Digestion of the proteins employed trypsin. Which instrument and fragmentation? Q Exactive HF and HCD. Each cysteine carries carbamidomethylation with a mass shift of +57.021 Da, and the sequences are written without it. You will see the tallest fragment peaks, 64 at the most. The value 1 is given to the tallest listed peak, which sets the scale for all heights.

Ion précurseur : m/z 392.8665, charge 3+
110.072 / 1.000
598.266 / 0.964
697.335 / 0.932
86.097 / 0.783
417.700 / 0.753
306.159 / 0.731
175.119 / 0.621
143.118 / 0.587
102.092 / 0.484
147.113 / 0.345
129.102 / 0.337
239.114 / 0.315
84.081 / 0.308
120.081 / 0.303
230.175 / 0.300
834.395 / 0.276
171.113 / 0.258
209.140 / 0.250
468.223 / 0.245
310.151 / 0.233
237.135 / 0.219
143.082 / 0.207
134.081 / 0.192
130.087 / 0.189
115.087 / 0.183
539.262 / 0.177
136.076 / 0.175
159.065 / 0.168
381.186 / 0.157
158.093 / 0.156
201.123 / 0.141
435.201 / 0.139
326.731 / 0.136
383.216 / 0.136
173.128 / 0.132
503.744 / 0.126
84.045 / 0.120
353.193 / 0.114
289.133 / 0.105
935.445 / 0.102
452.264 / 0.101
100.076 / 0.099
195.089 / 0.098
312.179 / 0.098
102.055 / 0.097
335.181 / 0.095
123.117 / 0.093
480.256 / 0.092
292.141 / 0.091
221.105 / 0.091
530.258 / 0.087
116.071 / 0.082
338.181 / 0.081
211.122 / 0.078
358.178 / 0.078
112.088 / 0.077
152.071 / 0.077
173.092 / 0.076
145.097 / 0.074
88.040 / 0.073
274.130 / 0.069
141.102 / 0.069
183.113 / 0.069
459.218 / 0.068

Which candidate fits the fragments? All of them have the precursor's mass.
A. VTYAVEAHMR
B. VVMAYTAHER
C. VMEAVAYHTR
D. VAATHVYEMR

D, namely VAATHVYEMR. b and y ions matched: 4 for A, 2 for B, 3 for C and 13 for D.

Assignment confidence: 99%
Peak assignments: imm. H (110.072); y4 (598.266); y5 (697.335); y6(2+) (417.700); y2 (306.159); y1 (175.119); a2 (143.118); internal TH (239.114); y6 (834.395); b2 (171.113); internal HV-CO (209.140); y7(2+) (468.223); internal ATH (310.151); internal HV (237.135); internal AA (143.082); internal AA-CO (115.087); y9(2+) (539.262); imm. Y (136.076); internal AATH (381.186); y1-NH3 (158.093); y3 (435.201); y8(2+) (503.744); imm. E-H2O (84.045); y2-NH3 (289.133); y7 (935.445); a5 (452.264); imm. E (102.055); b5 (480.256); internal ATH-H2O (292.141); internal TH-H2O (221.105); y9-H2O(2+) (530.258); internal THV (338.181); imm. R-NH3 (112.088); internal AT (173.092); internal AT-CO (145.097); y7-H2O(2+) (459.218)